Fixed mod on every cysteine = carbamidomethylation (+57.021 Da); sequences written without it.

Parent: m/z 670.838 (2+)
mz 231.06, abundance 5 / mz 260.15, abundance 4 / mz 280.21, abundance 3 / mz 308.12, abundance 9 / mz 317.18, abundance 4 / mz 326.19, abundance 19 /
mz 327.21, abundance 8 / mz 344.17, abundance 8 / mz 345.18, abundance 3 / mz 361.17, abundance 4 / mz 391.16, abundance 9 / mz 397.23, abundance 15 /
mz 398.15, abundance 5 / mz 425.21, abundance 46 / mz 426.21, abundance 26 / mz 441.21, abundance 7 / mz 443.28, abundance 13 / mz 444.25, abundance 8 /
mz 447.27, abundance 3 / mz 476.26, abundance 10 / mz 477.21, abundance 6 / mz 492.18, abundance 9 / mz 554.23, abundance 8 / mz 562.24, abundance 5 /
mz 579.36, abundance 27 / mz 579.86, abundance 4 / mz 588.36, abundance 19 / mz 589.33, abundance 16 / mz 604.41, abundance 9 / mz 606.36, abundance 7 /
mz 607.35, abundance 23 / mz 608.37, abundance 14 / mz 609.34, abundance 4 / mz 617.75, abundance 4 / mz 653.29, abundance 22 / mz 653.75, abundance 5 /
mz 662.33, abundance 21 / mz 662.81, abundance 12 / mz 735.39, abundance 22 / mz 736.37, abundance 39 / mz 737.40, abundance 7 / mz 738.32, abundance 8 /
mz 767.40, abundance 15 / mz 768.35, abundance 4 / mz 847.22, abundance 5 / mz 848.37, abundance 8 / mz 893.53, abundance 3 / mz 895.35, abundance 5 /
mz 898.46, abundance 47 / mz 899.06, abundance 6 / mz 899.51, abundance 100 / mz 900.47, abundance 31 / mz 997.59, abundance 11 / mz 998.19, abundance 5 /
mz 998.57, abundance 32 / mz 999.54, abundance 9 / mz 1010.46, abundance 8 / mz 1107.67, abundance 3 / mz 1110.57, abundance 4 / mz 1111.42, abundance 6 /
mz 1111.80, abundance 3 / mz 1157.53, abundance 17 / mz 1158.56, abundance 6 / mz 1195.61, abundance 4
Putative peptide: ETIVYQMDTLK, confident, 99%
Elemental formula: C59H97N13O20S | Explained intensity: 32% | Bonds covered: 8 of 10 | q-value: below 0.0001 | Protein: Mitochondrial-processing peptidase subunit alpha (AB1Y20_007074, A0AB34J273) | Location: 129-139 | Organism: Prymnesium parvum | Stretches of unproven order: E1-T2, L10-K11
Interpreted peaks: 231.06 -> b2, 260.15 -> y2, 326.19 -> b3-H2O, 344.17 -> b3, 361.17 -> y3, 425.21 -> b4-H2O, 443.28 -> b4, 476.26 -> y4, 588.36 -> b5-H2O, 606.36 -> b5, 607.35 -> y5, 662.81 -> prec-NH3++, 735.39 -> y6, 848.37 -> b7-NH3, 898.46 -> y7, 997.59 -> y8, 1110.57 -> y9

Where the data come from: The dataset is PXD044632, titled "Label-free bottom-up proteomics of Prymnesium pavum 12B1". Organism(s): Prymnesium parvum. Recorded for this sample: strain: 12B1; material: lyophilized cell pellet; extract: tryptic peptides (urea/SDS lysate). Peptides were produced with trypsin as the protease. Spectra from Orbitrap Fusion, fragmentation method CID. Low-resolution MS/MS; allow 0.5 m/z on fragment masses.